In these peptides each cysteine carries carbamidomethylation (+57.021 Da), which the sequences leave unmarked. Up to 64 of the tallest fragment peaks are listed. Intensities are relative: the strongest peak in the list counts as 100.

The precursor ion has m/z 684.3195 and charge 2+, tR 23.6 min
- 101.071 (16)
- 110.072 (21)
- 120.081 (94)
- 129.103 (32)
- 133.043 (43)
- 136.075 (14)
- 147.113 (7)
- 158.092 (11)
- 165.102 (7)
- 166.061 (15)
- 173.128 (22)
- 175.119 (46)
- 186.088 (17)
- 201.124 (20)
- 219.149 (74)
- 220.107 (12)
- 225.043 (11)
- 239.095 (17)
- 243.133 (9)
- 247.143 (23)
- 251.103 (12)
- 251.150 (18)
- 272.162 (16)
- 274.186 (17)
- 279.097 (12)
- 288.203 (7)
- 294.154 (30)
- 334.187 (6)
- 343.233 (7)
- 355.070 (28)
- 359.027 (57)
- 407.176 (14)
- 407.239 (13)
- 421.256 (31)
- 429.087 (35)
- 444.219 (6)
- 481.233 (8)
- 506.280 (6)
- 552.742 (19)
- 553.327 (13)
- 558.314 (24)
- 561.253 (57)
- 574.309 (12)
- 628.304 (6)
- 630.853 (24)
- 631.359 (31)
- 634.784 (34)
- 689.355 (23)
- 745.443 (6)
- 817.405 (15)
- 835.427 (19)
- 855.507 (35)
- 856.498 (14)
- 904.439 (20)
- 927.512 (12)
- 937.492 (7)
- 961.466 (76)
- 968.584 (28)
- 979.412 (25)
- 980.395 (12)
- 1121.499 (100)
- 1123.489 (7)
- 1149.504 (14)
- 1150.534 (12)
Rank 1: VFCGSQMHFVR
Est. probability: 0.99
Formula: C60H90N18O15S2 | Calculated monoisotopic mass: 1366.6274 Da | Precursor mass error: -2.2 ppm | Intensity explained: 52% | From protein: Glucose-6-phosphate 1-dehydrogenase (G6PD, P11413) | Residues: 444-454 | Organism: Homo sapiens | Measured neutral mass: 1366.624 Da | Residues the ladder does not order: none
Identified fragments: 101.071: immonium Q, 110.072: immonium H, 120.081: immonium F, 133.043: immonium C(cam), 158.092: y1-NH3, 175.119: y1, 219.149: a2, 247.143: b2, 274.186: y2, 407.176: b3, 421.256: y3, 444.219: y7-NH3²⁺, 481.233: y8²⁺, 552.742: y9-NH3²⁺, 558.314: y4, 561.253: y9²⁺, 634.784: y10²⁺, 689.355: y5, 817.405: y6, 904.439: y7, 961.466: y8, 1121.499: y9

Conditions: Sample origin: Homo sapiens. Experimental condition: run type: fraction series; strain: MHCC97H; material: cells; health: hepatocellular carcinoma; method: Q Exactive, data-dependent LC-MS/MS; fraction: fraction 20. Fragmentation method: HCD.